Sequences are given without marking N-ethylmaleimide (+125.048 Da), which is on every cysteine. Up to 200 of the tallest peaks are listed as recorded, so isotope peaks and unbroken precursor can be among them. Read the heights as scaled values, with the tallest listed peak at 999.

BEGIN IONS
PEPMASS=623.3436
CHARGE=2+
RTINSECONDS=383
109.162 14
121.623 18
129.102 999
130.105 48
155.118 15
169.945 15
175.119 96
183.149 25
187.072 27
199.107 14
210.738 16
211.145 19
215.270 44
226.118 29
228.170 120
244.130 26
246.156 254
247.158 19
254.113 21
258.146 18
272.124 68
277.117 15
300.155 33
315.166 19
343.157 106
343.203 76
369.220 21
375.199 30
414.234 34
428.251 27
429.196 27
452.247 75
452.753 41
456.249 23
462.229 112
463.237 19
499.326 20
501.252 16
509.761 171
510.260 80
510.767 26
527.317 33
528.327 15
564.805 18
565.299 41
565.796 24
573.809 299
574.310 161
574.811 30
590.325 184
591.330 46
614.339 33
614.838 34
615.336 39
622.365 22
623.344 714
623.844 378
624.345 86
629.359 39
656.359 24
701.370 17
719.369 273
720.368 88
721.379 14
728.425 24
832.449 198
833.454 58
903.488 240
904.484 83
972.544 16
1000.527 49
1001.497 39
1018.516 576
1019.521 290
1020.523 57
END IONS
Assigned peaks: 175.12 y1, 187.07 internal DA, 211.15 b2-NH3, 228.17 b2, 244.13 internal KD, 246.16 y2, 247.16 y2+i, 258.15 internal EK, 300.16 internal DAL, 315.17 internal KDA, 375.20 y3, 414.23 b4, 428.25 internal KDAL, 429.20 internal DALE, 452.25 y8(2+), 452.75 y8(2+)+i, 462.23 y4, 463.24 y4+i, 499.33 a5, 501.25 y9-NH3(2+), 509.76 y9(2+), 510.26 y9(2+)+i, 527.32 b5, 564.81 y10-H2O(2+), 565.30 y10-NH3(2+), 565.80 y10-NH3(2+)+i, 573.81 y10(2+), 574.31 y10(2+)+i, 574.81 y10(2+)+2i, 590.33 y5, 591.33 y5+i, 614.34 parent-H2O(2+), 614.84 parent-H2O(2+)+i, 615.34 parent-H2O(2+)+2i, 623.34 parent(2+), 623.84 parent(2+)+i, 624.35 parent(2+)+2i, 656.36 b6, 719.37 y6, 720.37 y6+i, 832.45 y7, 833.45 y7+i, 903.49 y8, 904.48 y8+i, 1000.53 b9, 1001.50 y9-NH3, 1018.52 y9, 1019.52 y9+i, 1020.52 y9+2i
Rank 1: VKDALEKSEAR
Certainty: 0.99
Chemical formula: C52H92N16O19
Mass error: +0.1 ppm
Bond coverage: 10 of 10
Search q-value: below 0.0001
Neutral mass: 1244.673 Da

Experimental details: Derived from Rattus norvegicus. Recorded for this sample: material: cardiac mitochondria; treatment: ex vivo ischemia-reperfusion; medium: hyperglycemic Krebs-Henseleit buffer. Proteins were proteolysed with trypsin. Data were collected on Q Exactive HF.